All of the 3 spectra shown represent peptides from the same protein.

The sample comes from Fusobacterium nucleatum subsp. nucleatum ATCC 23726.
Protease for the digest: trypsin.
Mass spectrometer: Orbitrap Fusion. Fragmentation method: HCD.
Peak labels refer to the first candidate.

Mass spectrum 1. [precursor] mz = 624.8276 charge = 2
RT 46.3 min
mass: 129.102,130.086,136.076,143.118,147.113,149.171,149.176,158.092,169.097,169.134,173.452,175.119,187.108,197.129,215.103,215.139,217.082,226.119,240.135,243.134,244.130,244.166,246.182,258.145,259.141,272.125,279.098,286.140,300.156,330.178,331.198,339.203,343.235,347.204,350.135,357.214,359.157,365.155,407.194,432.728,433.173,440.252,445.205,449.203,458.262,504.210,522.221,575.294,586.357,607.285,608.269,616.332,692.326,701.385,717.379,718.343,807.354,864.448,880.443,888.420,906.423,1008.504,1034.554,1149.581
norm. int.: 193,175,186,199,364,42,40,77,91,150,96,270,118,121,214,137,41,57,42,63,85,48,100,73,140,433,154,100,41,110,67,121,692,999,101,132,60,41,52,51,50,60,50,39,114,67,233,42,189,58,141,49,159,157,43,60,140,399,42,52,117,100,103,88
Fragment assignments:
y1 147.11
y2 246.18
y3 343.24
y4 458.26
y5 586.36
y6 701.39
y7 864.45
y7^2 432.73
y9 1034.55
y10 1149.58
y10^2 575.29
b2 215.10
b3 272.13
b8 906.42
y1-H2O 129.10
y1-NH3 130.09
y4-H2O 440.25
b8-H2O 888.42
b8-NH3^2 445.21
a2 187.11
a3 244.13
int PV-CO 169.13
int PV 197.13
int YD 279.10
int DGI 286.14
int DKD 359.16
int YDK 407.19
int DGIY 449.20
int YDKD 522.22
immonium Y 136.08
Sequence: VDGIYDKDPVK
Certainty: 99%
Alternative assignments: none close
Probable co-eluting peptide: IEGAYTGEVSPK (2+), giving b2 243.13, y2 244.17, b3 300.16, y3 331.20, y6 616.33, b7 692.33, y7 717.38, y8 880.44, y10 1008.50

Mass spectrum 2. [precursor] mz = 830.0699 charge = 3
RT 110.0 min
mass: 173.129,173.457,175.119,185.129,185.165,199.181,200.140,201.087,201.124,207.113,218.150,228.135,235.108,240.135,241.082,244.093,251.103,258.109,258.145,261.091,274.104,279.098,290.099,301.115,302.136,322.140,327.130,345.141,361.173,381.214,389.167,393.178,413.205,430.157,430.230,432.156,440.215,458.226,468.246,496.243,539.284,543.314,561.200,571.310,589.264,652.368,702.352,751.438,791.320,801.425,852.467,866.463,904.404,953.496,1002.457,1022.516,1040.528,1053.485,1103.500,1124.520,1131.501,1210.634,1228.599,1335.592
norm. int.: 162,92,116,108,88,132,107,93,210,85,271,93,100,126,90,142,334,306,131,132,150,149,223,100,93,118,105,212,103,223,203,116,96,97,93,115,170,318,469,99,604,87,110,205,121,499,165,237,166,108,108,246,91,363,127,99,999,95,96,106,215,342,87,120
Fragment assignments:
y2 218.15
y3 381.21
y4 468.25
y5 539.28
y6 652.37
y7 751.44
y8 866.46
y9 953.50
y10 1040.53
y12 1210.63
b2 201.12
b3 258.15
b5 458.23
b6 571.31
b7 702.35
b10 1002.46
b11 1131.50
b13 1335.59
y2-H2O 200.14
y10-H2O 1022.52
b3-H2O 240.14
b5-H2O 440.22
a2 173.13
a5 430.23
a6 543.31
a11 1103.50
int AL 185.13
int EA 201.09
int YA-CO 207.11
int YA 235.11
int DQ 244.09
int SY 251.10
int QE 258.11
int SGE 274.10
int SSD 290.10
int GDQ 301.12
int SDV 302.14
int ASY 322.14
int SGEA 345.14
int SSDV 389.17
int ASYA 393.18
int GDQE 430.16
int MGDQ 432.16
Sequence: LSGEALMGDQEFGISSDVIASYAK
Certainty: 99%
Alternative assignments: none close

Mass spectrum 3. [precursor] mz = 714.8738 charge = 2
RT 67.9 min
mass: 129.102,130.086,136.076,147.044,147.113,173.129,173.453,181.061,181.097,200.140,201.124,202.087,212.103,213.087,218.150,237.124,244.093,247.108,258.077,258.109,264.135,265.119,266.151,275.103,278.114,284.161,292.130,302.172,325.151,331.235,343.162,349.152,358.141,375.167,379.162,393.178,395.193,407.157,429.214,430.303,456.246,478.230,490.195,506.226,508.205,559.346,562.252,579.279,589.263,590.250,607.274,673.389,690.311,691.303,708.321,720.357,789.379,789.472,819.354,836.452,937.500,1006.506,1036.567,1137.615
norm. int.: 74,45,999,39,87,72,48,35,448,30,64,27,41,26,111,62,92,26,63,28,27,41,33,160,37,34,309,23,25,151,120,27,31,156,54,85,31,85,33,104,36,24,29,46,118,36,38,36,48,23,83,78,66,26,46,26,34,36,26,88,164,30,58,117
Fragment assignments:
y1 147.11
y2 218.15
y3 331.24
y4 430.30
y5 559.35
y6 673.39
y7 836.45
y8 937.50
y9 1036.57
y10 1137.62
b2 292.13
b3 393.18
y1-H2O 129.10
y1-NH3 130.09
y2-H2O 200.14
y2-NH3 201.12
b2-NH3 275.10
b3-H2O 375.17
a2 264.14
int TY-CO 237.12
int NE 244.09
int TY-H2O 247.11
int TY 265.12
int YN 278.11
int TVT-H2O 284.16
int TVT 302.17
int NEV-H2O 325.15
int NEV 343.16
int TYN 379.16
int YNE 407.16
int NEVL 456.25
int VTYN 478.23
int YNEV 506.23
int TYNE 508.21
immonium Y 136.08
Sequence: YQTVTYNEVLAK
Certainty: 99%
Alternative assignments: none close

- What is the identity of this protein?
  Uridylate kinase (pyrH, Q8R6G5).

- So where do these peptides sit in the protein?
  LSGEALMGDQEFGISSDVIASYAK (13-36), VDGIYDKDPVK (164-174), YQTVTYNEVLAK (181-192).

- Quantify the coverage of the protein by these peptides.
  20% of the protein: 47 of 239 residues.